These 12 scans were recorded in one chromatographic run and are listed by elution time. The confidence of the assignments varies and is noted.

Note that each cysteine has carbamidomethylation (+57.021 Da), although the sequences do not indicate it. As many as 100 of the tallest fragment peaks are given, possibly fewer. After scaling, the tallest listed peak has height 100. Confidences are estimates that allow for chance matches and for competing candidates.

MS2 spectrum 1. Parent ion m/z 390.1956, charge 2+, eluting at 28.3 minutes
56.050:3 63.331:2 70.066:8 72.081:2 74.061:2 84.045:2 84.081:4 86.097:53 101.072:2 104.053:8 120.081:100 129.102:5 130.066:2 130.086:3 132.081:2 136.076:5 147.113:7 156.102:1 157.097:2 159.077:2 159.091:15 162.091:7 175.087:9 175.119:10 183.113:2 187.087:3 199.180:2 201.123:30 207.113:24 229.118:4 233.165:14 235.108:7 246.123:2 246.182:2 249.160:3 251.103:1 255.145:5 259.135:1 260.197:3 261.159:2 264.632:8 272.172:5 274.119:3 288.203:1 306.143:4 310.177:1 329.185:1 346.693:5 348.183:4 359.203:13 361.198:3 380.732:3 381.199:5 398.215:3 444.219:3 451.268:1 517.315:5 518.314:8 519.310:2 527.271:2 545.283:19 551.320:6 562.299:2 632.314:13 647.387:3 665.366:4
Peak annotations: none made
Best candidate: no reliable match

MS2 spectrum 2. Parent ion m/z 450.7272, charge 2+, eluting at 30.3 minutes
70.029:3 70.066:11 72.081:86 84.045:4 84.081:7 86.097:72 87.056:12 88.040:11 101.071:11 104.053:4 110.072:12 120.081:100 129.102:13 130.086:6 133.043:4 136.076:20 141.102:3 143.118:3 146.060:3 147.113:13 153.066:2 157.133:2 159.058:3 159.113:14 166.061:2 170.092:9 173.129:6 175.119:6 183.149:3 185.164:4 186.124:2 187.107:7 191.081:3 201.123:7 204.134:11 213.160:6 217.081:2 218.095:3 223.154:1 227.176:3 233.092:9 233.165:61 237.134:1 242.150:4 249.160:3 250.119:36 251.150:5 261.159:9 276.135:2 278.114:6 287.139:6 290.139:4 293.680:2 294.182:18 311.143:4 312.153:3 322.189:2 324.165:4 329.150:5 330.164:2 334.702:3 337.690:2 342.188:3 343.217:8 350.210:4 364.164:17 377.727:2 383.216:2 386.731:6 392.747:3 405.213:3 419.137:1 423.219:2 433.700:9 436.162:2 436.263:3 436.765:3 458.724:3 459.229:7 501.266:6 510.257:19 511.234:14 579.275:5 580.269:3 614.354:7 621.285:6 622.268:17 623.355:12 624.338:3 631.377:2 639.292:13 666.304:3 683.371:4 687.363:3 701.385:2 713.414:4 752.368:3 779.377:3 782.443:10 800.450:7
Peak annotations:
84.045 Imm-Q-NH3
84.081 Imm-K-NH3
86.097 Imm-L/I
101.071 Imm-Q
120.081 Imm-F
129.102 y1-H2O
130.086 y1-NH3
133.043 Imm-C(cam)
147.113 y1
186.124 y2-H2O
187.107 y2-NH3
204.134 y2
233.165 a2
261.159 b2
364.164 y3
436.162 internal-QFC
511.234 y4
622.268 y5-NH3
639.292 y5
752.368 y6
Best candidate: FLQFCGK picked at isotope +1
Confidence: 90%
Next best: -

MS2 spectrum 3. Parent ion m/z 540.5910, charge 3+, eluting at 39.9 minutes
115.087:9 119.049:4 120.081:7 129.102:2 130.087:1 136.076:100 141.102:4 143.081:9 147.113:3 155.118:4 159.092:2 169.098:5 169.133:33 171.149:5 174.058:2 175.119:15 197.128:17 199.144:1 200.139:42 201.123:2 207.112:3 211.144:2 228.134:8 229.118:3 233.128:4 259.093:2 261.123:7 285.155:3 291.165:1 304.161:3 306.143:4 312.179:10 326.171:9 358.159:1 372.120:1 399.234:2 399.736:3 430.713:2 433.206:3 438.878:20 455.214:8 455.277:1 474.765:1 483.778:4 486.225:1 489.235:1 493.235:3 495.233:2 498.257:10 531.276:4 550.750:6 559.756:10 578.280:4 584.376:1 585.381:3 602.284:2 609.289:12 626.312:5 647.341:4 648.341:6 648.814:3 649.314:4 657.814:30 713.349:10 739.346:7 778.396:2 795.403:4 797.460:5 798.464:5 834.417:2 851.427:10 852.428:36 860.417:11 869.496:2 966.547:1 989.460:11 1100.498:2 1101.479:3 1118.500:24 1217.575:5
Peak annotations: none made
Best candidate: no peptide assigned

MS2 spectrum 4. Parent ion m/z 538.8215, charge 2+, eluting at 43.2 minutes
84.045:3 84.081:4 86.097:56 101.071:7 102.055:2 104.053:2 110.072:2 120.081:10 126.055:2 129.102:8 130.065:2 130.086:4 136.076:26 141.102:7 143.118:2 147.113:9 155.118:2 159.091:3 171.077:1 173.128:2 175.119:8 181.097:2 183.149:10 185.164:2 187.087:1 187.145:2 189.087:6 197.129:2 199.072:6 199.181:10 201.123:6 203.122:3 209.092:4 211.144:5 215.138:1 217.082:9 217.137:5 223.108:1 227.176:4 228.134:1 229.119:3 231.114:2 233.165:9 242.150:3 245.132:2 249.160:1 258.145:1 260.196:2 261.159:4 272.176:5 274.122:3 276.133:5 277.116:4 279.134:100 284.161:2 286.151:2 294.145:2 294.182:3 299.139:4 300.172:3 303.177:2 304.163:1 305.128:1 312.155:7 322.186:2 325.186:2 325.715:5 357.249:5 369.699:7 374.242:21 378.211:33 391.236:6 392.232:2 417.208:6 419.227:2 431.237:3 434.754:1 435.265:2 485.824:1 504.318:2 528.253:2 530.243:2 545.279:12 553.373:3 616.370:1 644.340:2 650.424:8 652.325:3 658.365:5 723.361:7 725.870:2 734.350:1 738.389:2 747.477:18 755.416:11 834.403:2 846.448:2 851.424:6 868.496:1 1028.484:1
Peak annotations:
84.081 Imm-K-NH3
86.097 Imm-L/I
129.102 y1-H2O
130.086 y1-NH3
147.113 y1
189.087 a2
199.072 b2-H2O
217.082 b2
260.196 y2
294.182 internal-PPV
312.155 b3-H2O
325.715 y6^2
357.249 y3
374.242 y7^2
391.236 internal-PPPV
504.318 internal-PPVPI
553.373 y5
650.424 y6
747.477 y7
Best candidate: DTLPPPVPIK
Confidence: 90%
Next best: -
Mass error: +0.7 ppm
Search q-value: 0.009
Protein match: KASH domain-containing protein (PSYICH_LOCUS12718, A0A9P0D983)

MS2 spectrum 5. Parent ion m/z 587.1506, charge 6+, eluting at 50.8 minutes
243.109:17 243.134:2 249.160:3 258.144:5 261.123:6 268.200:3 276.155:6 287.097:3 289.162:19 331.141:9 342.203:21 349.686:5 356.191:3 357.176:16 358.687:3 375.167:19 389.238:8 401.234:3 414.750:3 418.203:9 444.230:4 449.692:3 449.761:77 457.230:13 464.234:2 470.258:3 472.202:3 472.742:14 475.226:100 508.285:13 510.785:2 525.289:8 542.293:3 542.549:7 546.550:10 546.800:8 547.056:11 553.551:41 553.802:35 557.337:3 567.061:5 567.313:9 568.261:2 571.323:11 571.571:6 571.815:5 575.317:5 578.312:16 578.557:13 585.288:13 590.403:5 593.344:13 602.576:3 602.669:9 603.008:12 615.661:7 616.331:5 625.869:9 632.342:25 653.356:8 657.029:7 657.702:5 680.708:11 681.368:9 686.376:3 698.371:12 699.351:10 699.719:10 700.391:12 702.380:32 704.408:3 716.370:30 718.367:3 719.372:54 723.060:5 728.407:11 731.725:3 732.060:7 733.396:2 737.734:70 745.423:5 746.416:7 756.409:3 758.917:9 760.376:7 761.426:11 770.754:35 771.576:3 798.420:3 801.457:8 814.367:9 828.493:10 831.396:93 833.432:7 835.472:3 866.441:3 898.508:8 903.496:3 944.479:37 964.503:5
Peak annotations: none made
Best candidate: unassigned
Part of the spectrum fits: DLLDQIGEGGR (2+, m/z 586.80): y3 289.162, b3 342.203, y4 418.203, b4 457.230, y5 475.226, b5 585.288, b6 698.371, y7 716.370, y8 831.396, y9 944.479

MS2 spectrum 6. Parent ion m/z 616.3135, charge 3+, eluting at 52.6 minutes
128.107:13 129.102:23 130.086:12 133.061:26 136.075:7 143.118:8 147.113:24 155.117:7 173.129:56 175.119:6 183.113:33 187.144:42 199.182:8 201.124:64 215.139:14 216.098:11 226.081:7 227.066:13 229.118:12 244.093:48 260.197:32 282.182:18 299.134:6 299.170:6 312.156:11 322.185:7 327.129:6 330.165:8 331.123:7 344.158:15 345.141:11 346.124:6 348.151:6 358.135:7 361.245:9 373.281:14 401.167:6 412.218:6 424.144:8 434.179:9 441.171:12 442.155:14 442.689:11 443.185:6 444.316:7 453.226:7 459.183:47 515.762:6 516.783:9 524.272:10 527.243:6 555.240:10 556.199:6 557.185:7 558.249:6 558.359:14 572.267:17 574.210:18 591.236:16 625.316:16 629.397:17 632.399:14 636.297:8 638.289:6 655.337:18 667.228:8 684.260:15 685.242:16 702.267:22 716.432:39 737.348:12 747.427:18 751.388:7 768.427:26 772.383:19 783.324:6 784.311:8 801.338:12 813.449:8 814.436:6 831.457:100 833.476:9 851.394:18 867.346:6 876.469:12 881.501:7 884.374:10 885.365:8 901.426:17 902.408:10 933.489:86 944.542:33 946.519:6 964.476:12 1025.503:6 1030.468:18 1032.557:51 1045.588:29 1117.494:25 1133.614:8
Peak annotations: none made
Best candidate: unidentified

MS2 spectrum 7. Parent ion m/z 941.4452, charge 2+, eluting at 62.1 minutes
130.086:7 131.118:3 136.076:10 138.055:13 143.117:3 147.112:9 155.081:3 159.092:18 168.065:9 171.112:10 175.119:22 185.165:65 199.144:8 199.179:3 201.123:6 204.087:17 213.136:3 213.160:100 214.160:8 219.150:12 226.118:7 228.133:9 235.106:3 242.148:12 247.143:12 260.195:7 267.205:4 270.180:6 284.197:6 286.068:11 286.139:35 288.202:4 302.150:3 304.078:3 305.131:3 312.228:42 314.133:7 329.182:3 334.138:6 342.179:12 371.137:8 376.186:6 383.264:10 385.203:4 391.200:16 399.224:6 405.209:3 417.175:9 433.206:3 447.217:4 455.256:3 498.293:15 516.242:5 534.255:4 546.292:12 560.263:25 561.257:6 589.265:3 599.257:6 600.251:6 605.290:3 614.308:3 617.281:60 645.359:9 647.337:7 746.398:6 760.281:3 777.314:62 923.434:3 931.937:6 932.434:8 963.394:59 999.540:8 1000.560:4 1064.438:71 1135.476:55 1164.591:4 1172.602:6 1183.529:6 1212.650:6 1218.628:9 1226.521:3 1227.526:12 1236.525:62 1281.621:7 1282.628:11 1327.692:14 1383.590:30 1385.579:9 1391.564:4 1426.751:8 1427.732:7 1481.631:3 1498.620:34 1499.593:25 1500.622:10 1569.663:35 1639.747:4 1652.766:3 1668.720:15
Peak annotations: none made
Best candidate: no peptide assigned

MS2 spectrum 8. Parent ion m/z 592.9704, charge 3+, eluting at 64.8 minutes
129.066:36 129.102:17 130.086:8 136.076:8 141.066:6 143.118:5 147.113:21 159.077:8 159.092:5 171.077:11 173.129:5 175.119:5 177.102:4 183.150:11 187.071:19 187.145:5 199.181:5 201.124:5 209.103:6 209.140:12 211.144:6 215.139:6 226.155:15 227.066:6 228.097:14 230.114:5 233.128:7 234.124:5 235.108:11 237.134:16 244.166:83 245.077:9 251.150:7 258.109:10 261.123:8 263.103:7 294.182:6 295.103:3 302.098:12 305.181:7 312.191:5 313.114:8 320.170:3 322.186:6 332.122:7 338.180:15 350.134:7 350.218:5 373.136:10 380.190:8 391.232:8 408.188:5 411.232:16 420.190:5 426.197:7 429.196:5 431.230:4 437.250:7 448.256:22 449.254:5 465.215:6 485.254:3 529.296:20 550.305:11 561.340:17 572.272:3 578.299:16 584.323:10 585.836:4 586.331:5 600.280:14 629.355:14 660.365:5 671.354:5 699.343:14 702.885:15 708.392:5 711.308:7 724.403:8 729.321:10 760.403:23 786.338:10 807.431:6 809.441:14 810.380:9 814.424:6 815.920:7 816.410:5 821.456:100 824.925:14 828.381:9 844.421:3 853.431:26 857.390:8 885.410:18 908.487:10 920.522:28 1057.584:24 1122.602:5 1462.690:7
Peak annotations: none made
Best candidate: no reliable match

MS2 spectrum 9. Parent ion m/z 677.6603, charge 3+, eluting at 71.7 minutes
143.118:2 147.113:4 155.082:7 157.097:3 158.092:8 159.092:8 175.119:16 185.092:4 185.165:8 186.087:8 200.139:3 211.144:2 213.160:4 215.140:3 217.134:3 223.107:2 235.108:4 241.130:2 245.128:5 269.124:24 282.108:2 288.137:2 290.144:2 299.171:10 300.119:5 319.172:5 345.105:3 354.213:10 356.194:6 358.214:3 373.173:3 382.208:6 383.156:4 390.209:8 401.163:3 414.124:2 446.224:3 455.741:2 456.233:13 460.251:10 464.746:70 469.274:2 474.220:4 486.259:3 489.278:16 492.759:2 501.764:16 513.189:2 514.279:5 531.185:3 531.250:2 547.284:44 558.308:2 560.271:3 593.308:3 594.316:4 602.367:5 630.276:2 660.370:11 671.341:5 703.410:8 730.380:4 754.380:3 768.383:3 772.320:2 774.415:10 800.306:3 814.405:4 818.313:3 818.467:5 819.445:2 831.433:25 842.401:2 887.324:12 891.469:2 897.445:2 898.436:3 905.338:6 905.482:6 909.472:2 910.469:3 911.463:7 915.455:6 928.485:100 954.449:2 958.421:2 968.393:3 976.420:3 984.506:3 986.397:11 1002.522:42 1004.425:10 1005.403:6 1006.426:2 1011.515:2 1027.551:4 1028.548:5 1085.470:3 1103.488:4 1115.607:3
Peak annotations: none made
Best candidate: unknown

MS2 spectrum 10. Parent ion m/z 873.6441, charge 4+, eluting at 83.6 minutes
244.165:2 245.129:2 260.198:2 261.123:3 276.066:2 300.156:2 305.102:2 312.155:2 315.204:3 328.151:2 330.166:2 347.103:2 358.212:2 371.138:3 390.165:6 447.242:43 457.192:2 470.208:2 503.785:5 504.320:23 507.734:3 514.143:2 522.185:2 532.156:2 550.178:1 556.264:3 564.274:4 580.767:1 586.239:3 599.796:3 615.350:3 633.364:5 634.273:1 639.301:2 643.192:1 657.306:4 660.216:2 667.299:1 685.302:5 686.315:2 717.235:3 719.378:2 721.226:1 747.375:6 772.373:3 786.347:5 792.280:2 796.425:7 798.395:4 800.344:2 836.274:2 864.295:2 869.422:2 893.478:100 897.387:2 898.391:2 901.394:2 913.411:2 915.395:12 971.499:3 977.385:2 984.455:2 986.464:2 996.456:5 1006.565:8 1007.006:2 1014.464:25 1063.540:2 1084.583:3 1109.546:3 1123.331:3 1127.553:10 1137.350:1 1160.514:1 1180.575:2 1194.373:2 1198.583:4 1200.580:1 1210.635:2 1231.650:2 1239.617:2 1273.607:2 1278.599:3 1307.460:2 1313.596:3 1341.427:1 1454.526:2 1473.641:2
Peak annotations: none made
Best candidate: none found

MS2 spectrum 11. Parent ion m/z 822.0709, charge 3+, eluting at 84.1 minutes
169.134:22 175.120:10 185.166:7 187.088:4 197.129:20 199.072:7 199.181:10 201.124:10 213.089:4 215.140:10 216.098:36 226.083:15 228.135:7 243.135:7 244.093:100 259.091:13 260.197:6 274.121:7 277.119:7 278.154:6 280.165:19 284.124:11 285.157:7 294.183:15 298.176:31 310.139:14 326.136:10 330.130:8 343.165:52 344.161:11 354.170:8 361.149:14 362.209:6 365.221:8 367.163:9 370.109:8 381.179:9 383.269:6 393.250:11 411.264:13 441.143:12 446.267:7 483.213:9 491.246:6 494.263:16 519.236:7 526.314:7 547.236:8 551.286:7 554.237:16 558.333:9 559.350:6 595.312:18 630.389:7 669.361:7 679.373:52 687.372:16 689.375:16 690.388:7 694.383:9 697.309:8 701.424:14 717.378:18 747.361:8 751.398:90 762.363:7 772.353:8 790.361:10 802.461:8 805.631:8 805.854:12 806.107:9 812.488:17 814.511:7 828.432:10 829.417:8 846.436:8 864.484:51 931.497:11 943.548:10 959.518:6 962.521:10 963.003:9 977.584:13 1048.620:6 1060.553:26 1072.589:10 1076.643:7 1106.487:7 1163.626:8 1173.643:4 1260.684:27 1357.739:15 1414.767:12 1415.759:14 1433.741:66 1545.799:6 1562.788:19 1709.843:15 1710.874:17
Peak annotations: none made
Best candidate: not identified
Part of the spectrum fits: NEVPVTLFEPYIEEIYTHLR (3+, m/z 821.43): y1 175.120, b2 244.093, y5 689.375, y6 802.461, y7 931.497, y11 1433.741, y12 1562.788, y13 1709.843

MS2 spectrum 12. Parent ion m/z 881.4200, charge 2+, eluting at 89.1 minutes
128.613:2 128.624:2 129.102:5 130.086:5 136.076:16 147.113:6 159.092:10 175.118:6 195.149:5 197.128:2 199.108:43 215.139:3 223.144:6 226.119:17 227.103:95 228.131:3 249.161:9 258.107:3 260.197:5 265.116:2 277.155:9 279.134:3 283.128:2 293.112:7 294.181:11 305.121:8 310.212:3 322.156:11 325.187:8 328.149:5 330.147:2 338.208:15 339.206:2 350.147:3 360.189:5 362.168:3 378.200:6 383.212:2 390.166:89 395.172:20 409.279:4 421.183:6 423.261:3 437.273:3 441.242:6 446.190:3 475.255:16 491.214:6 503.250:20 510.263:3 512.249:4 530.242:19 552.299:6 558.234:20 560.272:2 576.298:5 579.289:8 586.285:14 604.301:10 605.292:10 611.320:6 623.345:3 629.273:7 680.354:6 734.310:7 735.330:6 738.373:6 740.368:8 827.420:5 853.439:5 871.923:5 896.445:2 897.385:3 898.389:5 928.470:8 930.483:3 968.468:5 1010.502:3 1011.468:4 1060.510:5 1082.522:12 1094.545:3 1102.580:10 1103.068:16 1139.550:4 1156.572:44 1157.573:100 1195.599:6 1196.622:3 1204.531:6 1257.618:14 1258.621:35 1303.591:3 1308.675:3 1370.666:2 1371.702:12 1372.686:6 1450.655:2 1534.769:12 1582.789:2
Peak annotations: none made
Best candidate: unassigned

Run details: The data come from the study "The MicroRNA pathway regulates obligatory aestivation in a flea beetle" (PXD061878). Sample: Psylliodes chrysocephalus. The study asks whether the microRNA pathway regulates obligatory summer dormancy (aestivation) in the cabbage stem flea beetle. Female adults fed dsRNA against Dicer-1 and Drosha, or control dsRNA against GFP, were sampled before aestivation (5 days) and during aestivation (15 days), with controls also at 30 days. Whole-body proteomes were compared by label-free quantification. Recorded for this sample: material: whole body, adult females (pool of 4). Cleavage enzyme: trypsin. Mass spectrometer: Q Exactive. Fragmentation method: HCD.